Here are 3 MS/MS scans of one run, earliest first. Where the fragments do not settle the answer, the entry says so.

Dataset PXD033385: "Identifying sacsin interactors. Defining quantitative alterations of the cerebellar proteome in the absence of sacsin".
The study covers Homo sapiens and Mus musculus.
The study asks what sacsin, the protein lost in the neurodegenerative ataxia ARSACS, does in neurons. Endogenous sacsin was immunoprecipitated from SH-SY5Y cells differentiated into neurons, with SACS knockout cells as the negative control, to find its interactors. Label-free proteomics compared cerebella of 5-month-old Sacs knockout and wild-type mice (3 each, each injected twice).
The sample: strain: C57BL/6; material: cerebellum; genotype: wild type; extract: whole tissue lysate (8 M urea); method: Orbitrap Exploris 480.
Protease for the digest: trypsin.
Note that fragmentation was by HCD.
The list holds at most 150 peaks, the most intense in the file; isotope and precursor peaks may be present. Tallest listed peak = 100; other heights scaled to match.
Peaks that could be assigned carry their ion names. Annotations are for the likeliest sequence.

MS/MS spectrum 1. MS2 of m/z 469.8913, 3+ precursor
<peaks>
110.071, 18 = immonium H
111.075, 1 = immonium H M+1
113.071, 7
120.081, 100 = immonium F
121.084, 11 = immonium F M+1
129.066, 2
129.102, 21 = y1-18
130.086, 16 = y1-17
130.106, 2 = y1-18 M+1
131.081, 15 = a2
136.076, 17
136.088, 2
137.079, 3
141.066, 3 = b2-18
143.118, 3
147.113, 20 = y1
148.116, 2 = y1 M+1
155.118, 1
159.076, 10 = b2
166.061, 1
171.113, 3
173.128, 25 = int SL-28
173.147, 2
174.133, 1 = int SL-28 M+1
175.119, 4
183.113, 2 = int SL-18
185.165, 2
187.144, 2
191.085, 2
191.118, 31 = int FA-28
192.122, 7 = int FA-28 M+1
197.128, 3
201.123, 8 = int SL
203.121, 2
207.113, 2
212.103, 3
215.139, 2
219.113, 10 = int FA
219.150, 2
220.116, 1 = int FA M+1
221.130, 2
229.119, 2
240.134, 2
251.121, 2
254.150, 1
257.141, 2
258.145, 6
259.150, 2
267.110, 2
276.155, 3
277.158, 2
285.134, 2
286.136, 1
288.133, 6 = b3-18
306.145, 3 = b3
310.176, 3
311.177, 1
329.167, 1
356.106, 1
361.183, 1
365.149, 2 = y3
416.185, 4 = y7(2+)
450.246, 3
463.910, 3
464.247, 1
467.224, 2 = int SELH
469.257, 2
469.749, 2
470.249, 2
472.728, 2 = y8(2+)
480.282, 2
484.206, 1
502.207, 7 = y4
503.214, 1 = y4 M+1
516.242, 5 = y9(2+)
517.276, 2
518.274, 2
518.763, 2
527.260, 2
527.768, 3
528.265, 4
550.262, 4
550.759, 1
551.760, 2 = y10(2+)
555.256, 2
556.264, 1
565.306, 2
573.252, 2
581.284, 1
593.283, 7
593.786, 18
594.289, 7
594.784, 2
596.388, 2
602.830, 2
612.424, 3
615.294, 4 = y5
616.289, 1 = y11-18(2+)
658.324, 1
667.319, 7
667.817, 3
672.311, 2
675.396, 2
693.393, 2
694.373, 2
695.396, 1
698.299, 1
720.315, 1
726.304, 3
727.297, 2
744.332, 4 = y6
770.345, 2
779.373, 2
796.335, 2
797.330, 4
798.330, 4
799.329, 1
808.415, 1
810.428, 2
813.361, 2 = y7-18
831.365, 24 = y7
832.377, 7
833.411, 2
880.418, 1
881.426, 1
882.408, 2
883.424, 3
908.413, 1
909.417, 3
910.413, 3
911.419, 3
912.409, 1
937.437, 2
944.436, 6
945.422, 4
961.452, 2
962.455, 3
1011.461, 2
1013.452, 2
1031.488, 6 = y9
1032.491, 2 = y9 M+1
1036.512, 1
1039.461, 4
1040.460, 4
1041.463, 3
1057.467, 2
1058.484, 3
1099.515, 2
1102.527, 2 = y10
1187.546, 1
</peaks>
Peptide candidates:
- GTFASLSELHCDK: 0.99
Modified residues: none; Chemical formula: C60H94N16O21S; Monoisotopic mass: 1406.6500 Da; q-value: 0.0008

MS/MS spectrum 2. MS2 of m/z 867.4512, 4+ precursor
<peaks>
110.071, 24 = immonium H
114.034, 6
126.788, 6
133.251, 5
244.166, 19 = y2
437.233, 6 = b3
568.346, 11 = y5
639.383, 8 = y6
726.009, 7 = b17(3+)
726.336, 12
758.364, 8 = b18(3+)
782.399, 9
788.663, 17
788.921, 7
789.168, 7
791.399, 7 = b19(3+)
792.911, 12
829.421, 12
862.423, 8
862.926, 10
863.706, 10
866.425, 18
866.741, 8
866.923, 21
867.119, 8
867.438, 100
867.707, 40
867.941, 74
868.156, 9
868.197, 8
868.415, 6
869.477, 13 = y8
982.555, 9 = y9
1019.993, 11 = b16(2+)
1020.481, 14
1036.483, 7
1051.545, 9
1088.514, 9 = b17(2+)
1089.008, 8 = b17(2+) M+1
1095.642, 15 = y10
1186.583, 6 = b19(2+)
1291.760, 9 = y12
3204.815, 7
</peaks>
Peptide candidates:
- IWHH[Oxidation]TFYNELRVAPEEHPVLLTEAPLNPK: 0.15
- IWHHTFYNELRVAP[Oxidation]EEHPVLLTEAPLNPK: 0.10
- IW[Oxidation]HHTFYNELRVAPEEHPVLLTEAPLNPK: 0.05
The doubt is over which residue is modified.

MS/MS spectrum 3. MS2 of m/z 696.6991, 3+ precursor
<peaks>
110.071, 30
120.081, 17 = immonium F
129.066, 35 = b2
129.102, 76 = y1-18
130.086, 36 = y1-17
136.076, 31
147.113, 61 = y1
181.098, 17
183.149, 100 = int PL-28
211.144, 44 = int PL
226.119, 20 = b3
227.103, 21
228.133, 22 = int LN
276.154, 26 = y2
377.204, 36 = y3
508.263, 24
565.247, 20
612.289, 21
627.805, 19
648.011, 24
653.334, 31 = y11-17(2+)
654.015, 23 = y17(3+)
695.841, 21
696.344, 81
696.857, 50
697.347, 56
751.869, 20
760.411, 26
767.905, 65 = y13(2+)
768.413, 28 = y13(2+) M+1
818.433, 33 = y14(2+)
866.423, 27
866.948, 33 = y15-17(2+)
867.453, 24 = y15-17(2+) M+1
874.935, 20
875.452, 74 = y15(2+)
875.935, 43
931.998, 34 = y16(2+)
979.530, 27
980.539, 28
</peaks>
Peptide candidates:
- GAPLNTP[Oxidation]VTEDRFAILTEK: 0.35